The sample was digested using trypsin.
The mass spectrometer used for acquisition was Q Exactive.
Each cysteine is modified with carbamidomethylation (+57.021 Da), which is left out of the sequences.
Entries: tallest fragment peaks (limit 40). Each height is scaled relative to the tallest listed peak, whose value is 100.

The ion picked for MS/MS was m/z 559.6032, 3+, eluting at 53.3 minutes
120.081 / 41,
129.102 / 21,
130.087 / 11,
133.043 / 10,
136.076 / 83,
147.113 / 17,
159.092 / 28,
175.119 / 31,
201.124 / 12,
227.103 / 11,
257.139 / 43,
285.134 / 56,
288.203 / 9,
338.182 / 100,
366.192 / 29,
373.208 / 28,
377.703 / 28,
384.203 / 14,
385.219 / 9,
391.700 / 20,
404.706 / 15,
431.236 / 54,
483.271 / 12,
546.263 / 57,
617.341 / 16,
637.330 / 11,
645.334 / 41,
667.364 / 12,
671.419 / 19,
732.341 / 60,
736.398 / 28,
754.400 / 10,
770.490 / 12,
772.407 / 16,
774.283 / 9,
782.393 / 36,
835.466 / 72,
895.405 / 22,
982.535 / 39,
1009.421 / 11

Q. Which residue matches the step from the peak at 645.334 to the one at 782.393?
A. The match is histidine (H): gap 137.059, residue mass 137.059.

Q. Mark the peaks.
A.
* 175.119 = y1 +R
* 431.236 = y4 +AAN
* 546.263 = y5 +D
* 732.341 = y6 +W
* 895.405 = y7 +Y
* 385.219 = b3 +DIR
* 645.334 = b5 +PY
* 782.393 = b6 +H
* 391.700 = b6++
* 201.124 = a2
* 617.341 = a5
* 754.400 = a6
* 136.076 = imm Y
* 159.092 = imm W

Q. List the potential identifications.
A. DIRPYHYWDAANR (confidence 99%)

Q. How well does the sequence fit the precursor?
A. The deviation from the calculated m/z of 559.6025 is +1.3 ppm.